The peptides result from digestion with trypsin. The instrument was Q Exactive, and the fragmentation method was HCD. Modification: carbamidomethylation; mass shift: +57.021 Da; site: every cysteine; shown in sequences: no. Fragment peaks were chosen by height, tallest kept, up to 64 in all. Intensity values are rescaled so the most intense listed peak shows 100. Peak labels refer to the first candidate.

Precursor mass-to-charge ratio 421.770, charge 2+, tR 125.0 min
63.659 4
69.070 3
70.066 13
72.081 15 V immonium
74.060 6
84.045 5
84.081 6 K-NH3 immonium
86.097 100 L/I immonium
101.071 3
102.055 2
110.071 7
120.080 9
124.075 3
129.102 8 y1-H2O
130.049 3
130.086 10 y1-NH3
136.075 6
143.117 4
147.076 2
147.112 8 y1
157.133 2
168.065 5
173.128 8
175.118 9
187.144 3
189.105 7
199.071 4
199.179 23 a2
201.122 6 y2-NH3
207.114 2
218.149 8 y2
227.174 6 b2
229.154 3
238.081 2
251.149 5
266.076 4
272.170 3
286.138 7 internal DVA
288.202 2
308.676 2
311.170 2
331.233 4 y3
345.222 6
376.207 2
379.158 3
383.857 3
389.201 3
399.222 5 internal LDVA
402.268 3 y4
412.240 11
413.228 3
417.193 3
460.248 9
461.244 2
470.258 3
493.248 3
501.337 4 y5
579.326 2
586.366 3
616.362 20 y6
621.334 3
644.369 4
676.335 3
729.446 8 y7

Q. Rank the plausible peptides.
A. ILDVALAK, probability 0.99

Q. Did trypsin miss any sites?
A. None.

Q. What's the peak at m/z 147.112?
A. The ion y1 gives the peak at m/z 147.112; it corresponds to the last residue (K), charge 1+.

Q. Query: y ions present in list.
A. y1, y2, y3, y4, y5, y6 and y7.

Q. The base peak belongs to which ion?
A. The ion at m/z 86.097 is L/I immonium, corresponding to the immonium ion of leucine or isoleucine.